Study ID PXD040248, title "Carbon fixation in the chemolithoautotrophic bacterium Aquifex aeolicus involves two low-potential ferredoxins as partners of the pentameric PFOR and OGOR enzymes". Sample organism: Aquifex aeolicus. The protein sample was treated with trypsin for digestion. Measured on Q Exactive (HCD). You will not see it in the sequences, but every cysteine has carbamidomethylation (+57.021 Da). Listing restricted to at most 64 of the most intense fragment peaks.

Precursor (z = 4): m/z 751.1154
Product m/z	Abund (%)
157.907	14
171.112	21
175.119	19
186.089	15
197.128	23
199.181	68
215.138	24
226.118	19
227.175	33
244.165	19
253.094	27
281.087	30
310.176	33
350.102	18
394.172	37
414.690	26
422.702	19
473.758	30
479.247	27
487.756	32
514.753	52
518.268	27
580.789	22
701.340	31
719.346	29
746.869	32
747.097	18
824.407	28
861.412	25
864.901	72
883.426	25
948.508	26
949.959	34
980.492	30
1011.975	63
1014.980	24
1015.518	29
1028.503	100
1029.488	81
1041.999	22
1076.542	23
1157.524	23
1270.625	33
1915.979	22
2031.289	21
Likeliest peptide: (fo)-DHLKPQNLEGISNEQIEPHFEAHYK
Confidence: good, 85%
Other contenders: anything else - speculative, 15%
Modified residues: formylation on the N-terminus
Elemental formula: C133H197N37O43
Precursor error: -1.4 ppm
Intensity explained: 46%
Backbone bonds with an ion: 12 of 24
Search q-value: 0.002
Source protein: Superoxide dismutase [Fe] (sodB, O67470)
Annotation: 171.112 (internal GI), 226.118 (internal PQ), 253.094 (a2), 281.087 (b2), 310.176 (y2), 394.172 (b3), 422.702 (b7-NH3++), 479.247 (b8-NH3++), 487.756 (b8++), 514.753 (y8++), 518.268 (y4), 580.789 (b10++), 746.869 (precursor-NH3++++), 861.412 (b7), 864.901 (y14++), 949.959 (y16++), 1028.503 (y8), 1157.524 (y9), 1270.625 (y10)